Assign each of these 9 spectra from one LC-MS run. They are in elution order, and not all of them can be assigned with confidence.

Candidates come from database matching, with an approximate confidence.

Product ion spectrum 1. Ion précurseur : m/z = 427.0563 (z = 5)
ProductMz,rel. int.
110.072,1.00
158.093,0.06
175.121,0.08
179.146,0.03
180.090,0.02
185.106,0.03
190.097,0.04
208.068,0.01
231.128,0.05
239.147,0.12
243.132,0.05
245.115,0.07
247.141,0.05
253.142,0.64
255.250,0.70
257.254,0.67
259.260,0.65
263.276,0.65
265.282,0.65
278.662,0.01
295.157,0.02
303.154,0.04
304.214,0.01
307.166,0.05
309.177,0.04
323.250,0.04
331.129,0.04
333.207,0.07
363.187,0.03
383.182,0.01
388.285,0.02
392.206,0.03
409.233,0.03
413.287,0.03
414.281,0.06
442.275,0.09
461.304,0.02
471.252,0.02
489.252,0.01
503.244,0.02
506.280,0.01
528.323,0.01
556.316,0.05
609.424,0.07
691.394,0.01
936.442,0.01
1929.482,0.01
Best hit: [TMTpro]-HNVIK[TMTpro]PVDNPPHR
Confidence: 90%
Bond coverage: 5 of 12
Precursor neutral mass: 2130.245 Da
Fragment matches: {"110.072": "imm(H)", "158.093": "y1-17", "175.121": "y1", "278.662": "b2(2+)", "295.157": "y2-17", "392.206": "y3-17", "409.233": "y3", "414.281": "a1", "442.275": "b1", "489.252": "y4-17", "506.280": "y4", "528.323": "a2", "556.316": "b2"}

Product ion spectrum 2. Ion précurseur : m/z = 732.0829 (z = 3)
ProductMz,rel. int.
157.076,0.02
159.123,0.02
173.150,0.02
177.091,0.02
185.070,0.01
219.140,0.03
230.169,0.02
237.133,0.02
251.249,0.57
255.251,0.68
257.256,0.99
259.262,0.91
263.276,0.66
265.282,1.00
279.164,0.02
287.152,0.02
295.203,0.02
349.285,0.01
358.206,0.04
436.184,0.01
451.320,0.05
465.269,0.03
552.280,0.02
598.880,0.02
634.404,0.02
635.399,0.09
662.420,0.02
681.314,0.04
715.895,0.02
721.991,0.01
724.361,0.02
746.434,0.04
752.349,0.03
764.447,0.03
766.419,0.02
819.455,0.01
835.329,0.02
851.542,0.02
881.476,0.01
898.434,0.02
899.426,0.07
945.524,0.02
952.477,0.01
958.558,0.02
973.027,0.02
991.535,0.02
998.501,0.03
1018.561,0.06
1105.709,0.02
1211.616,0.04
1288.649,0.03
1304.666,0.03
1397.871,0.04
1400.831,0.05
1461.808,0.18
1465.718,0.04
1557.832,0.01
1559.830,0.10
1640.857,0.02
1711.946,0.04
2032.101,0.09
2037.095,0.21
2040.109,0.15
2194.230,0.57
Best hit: [TMTpro]-C[Carbamidomethyl]SEAFVK[TMTpro]EPSK[TMTpro]
Confidence: 90%
Bond coverage: 8 of 10
Protein: Carnitine O-palmitoyltransferase 2, mitochondrial (Cpt2, G3GTN3)
Precursor neutral mass: 2193.227 Da
Fragment matches: {"451.320": "y1", "552.280": "b2", "598.880": "y5(2+)", "635.399": "y3", "681.314": "b3", "715.895": "b7(2+)", "724.361": "a4", "746.434": "y4-18", "752.349": "b4", "764.447": "y4", "899.426": "b5", "998.501": "b6", "1559.830": "b8", "2194.230": "prec"}

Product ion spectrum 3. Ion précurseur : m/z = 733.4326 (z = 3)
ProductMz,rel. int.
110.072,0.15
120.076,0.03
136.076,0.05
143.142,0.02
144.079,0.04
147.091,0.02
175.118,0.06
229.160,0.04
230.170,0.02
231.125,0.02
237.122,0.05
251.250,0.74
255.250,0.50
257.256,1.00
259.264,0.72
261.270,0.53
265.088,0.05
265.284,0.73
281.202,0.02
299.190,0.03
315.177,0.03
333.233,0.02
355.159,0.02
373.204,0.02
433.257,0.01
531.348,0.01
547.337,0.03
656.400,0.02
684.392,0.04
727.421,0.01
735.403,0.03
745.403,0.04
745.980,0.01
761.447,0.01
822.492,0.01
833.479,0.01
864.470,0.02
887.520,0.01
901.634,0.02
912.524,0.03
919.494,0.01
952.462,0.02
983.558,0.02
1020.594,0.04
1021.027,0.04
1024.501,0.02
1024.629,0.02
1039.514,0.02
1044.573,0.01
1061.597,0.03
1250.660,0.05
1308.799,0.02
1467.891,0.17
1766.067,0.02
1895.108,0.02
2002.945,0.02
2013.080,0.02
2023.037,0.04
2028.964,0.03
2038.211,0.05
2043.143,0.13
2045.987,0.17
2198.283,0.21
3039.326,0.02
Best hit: [TMTpro]-ELHINIIPNK[TMTpro]QDR
Confidence: 45%
Close rivals: [TMTpro]-ELHINLIPNK[TMTpro]QDR, 45%
Precursor neutral mass: 2197.276 Da
Fragment matches for the leading candidate: {"110.072": "imm(H)", "175.118": "y1", "547.337": "b2", "656.400": "a3", "684.392": "b3", "727.421": "prec-18(3+)", "833.479": "y4-17", "1044.573": "y6-17", "1061.597": "y6", "2198.283": "prec"}

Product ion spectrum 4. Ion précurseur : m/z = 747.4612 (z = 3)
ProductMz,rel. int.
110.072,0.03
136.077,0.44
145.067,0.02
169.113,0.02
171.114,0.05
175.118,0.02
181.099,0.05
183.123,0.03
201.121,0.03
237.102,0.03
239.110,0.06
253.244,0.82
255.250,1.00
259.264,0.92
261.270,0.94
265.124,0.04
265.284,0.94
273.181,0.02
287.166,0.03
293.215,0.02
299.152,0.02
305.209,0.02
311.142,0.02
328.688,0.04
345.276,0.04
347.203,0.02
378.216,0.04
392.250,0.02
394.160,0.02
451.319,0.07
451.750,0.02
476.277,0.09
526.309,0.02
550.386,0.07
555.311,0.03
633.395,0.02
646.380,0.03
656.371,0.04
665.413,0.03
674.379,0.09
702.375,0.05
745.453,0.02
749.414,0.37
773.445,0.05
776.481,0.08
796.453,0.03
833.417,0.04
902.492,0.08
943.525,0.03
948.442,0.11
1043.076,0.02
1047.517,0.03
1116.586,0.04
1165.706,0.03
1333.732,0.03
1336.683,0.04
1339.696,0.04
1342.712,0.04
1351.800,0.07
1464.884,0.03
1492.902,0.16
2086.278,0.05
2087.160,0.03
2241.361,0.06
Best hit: [TMTpro]-GK[TMTpro]IEEVSLPVEK[TMTpro]
Confidence: 90%
Bond coverage: 5 of 11
Precursor neutral mass: 2239.362 Da
Fragment matches: {"451.319": "y1", "776.481": "y4", "1165.706": "b5", "1333.732": "y9", "1351.800": "b7", "1464.884": "b8"}

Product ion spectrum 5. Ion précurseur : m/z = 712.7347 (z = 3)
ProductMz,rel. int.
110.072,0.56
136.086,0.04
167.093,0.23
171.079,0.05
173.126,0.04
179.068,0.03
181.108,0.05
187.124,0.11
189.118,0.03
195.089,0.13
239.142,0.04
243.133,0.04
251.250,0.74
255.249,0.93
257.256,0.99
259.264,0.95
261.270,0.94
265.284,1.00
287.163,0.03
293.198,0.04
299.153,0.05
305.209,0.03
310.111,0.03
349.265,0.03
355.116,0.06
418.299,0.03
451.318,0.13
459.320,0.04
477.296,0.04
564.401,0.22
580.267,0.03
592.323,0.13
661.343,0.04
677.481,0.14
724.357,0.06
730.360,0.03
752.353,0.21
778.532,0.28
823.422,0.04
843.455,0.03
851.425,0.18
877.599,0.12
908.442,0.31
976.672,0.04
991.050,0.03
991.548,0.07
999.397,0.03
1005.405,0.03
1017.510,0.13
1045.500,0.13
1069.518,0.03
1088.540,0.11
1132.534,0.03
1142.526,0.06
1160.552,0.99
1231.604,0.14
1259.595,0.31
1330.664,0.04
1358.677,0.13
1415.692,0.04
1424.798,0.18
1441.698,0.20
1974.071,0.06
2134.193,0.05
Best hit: [TMTpro]-ATDC[Carbamidomethyl]VGHDVVTLLK[TMTpro]
Confidence: 99%
Bond coverage: 12 of 13
Precursor neutral mass: 2135.182 Da
Fragment matches: {"110.072": "imm(H)", "310.111": "GHD internal", "451.318": "y1", "477.296": "b2", "564.401": "y2", "592.323": "b3", "677.481": "y3", "724.357": "a4", "730.360": "b11(2+)", "752.353": "b4", "778.532": "y4", "823.422": "a5", "851.425": "b5", "877.599": "y5", "908.442": "b6", "976.672": "y6", "1017.510": "a7", "1045.500": "b7", "1142.526": "b8-18", "1231.604": "a9", "1259.595": "b9", "1441.698": "b11-18"}

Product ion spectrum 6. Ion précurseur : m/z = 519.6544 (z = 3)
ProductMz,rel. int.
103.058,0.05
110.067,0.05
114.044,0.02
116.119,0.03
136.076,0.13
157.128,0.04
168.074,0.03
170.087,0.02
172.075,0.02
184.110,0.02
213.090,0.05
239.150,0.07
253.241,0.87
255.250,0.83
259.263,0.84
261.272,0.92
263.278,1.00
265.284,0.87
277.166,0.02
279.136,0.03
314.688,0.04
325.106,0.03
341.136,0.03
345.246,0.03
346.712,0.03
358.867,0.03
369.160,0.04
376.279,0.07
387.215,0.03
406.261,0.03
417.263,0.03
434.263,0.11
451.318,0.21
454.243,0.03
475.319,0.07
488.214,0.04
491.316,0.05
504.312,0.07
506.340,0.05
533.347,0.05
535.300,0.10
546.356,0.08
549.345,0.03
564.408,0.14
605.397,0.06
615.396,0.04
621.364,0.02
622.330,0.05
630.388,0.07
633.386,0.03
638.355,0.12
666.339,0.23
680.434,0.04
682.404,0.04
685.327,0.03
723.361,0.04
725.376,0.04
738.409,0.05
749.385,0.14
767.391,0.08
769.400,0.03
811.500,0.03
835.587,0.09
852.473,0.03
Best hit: [TMTpro]-ETMTLILK[TMTpro]
Confidence: 90%
Bond coverage: 6 of 7
Precursor neutral mass: 1555.941 Da
Fragment matches: {"406.261": "a1", "434.263": "b1", "451.318": "y1", "535.300": "b2", "564.408": "y2", "638.355": "a3", "666.339": "b3", "749.385": "b4-18", "767.391": "b4"}

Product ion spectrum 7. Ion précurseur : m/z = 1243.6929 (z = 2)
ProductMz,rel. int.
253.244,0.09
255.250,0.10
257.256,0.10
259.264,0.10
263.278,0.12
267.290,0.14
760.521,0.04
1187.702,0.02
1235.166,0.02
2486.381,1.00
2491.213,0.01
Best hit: [TMTpro]-FYLQDQSLPQSDPVLK[TMTpro]
Confidence: 60%
Precursor neutral mass: 2485.371 Da
Fragment matches: {"760.521": "y4", "1187.702": "y8", "1235.166": "prec-17(2+)", "2486.381": "prec"}

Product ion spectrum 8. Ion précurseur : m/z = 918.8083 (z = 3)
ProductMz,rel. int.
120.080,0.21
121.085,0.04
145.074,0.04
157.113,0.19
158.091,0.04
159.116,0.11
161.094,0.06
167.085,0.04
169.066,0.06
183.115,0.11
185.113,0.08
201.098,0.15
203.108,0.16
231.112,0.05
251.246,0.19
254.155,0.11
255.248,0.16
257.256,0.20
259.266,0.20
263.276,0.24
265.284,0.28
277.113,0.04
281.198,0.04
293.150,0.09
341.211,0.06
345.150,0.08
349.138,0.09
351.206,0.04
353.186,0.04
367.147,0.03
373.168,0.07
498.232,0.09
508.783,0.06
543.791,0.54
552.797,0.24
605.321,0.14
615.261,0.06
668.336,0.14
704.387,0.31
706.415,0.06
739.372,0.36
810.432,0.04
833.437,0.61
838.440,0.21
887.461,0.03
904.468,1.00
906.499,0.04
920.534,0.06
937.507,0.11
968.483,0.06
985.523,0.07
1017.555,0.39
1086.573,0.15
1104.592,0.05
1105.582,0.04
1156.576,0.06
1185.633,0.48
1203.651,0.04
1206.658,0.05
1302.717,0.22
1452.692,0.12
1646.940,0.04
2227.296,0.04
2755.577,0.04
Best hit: [TMTpro]-GGGEVEALSVVPSGQQGLAVFTSSSS
Confidence: 90%
Bond coverage: 10 of 25
Precursor neutral mass: 2753.403 Da
Fragment matches: {"120.080": "imm(F)", "121.085": "imm(F) M+1", "349.138": "y4-18", "367.147": "y4", "498.232": "PSGQQ internal", "605.321": "b4", "615.261": "y6", "704.387": "b5", "833.437": "b6", "904.468": "b7", "1017.555": "b8", "1086.573": "b9-18", "1104.592": "b9", "1185.633": "b10-18", "1203.651": "b10", "1302.717": "b11", "1452.692": "y15"}

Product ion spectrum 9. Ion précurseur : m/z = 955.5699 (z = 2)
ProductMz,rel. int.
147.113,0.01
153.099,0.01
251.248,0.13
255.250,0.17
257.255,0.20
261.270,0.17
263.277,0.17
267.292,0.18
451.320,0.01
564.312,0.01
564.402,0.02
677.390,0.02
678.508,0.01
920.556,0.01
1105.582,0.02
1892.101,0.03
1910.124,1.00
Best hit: [TMTpro]-C[Carbamidomethyl]VLELADQILK[TMTpro]
Confidence: 90%
Bond coverage: 6 of 10
Protein: Intercellular adhesion molecule 1 (ICAM1, Q9ERF7)
Precursor neutral mass: 1909.125 Da
Fragment matches: {"451.320": "y1", "564.312": "b2", "564.402": "y2", "677.390": "b3", "920.556": "y5", "1105.582": "b7", "1910.124": "prec"}

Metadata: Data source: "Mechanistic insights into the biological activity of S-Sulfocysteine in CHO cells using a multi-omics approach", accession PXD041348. The sample under study is from Cricetulus griseus. Cleaved with trypsin. The peptides were measured on timsTOF Pro.